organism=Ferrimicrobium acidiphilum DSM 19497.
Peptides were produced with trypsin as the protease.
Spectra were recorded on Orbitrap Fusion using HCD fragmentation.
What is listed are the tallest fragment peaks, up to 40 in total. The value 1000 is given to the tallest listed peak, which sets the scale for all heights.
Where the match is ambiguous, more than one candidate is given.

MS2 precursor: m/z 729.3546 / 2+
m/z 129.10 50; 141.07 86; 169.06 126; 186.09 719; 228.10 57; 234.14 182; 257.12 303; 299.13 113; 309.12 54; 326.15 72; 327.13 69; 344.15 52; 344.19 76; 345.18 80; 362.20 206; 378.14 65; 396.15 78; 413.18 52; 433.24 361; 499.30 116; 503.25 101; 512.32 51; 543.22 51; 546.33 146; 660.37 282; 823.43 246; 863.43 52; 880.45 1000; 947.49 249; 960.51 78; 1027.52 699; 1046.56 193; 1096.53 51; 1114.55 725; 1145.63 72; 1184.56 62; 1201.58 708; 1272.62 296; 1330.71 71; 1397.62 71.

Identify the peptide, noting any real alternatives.
ANASSFGYNLAQSK
Chance of being right: 99%
Runners-up: nothing close

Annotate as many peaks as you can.
y2 (234.14); y3 (362.20); y4 (433.24); y5 (546.33); y6 (660.37); y7 (823.43); y8 (880.45); y9 (1027.52); y10 (1114.55); y11 (1201.58); y12 (1272.62); b2 (186.09); b3 (257.12); b4 (344.15); y1-H2O (129.10); y3-H2O (344.19); y3-NH3 (345.18); y8-NH3 (863.43); y10-H2O (1096.53); y11-NH3 (1184.56); b2-NH3 (169.06); b4-H2O (326.15); b4-NH3 (327.13); b5-H2O (413.18)